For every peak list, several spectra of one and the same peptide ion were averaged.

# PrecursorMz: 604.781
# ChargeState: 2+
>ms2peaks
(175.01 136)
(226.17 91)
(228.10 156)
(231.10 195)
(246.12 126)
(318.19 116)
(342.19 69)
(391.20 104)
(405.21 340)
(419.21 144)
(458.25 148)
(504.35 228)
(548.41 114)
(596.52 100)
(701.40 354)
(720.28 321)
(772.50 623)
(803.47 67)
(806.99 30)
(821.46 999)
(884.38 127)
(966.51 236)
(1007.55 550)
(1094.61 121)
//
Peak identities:
ion	m/z
y_3+	318.19
y_4+	405.21
y_5+	504.35
y_7+	720.28
y_8+	821.46
y_9+	1007.55
y_10+	1094.61
y_8-H2O+	803.47
Top hit: NSWTESVSGNK, probability 99%
PTMs: none | Elemental formula: C50H77N15O20 | Calculated monoisotopic mass: 1207.5469 Da | Matched intensity: 50% | Backbone bonds with an ion: 7 of 10 | Protein: Uncharacterized protein YddB (yddB, P31827) | Position in protein: 523-533 | Organism: Escherichia coli | Stretches of unproven order: E5-S6, G9-K11

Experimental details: The sample derives from Escherichia coli. Fragmentation type: HCD. The fragment scans are low resolution (about ±0.5 m/z).